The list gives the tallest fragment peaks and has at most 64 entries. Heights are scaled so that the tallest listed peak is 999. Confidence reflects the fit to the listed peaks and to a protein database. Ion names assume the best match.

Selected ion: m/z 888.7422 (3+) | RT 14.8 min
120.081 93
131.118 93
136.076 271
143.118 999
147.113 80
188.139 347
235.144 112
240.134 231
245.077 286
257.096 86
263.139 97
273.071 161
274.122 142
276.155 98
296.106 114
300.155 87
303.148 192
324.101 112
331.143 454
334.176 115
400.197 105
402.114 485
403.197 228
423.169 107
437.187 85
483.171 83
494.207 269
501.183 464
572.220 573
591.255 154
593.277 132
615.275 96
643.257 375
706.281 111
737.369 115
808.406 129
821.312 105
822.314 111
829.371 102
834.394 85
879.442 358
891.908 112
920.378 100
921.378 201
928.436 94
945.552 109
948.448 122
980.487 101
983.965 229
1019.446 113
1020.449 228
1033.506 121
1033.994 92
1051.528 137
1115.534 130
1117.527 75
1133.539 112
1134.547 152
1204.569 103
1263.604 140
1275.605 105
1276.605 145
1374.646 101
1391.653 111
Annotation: 147.113 -> y1+ +K, 276.155 -> y2+ +E, 737.369 -> y7+, 808.406 -> y8+ +A, 879.442 -> y9+ +A, 980.487 -> y10+ +T, 331.143 -> b2+ +[Carbamidomethyl]-LC[Carbamidomethyl], 494.207 -> b3+ +Y, 593.277 -> b4+ +V, 143.118 -> a1+, 303.148 -> a2+, 300.155 -> internal-ALD, 334.176 -> internal-YVA, 423.169 -> internal-C[Carbamidomethyl]YV, 120.081 -> imm F, 136.076 -> imm Y
Putative peptide: [Carbamidomethyl]-LC[Carbamidomethyl]YVALDFEQEMQTAASSSSLEK
Confidence in the match: 30%
Could also be: none of these 70%

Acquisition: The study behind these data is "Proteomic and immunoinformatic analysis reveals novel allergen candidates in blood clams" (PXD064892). Lyophilized clam soft tissue; 2D gel spots excised, Coomassie stained, in-gel trypsin digested, C18 StageTip desalted; nanoLC (EASY-nLC 1000, C18) coupled to Q Exactive HF MS/MS. In-solution S-Trap digests run on Orbitrap Exploris 240. Proteins were digested with trypsin. Data acquired on Orbitrap Exploris 240.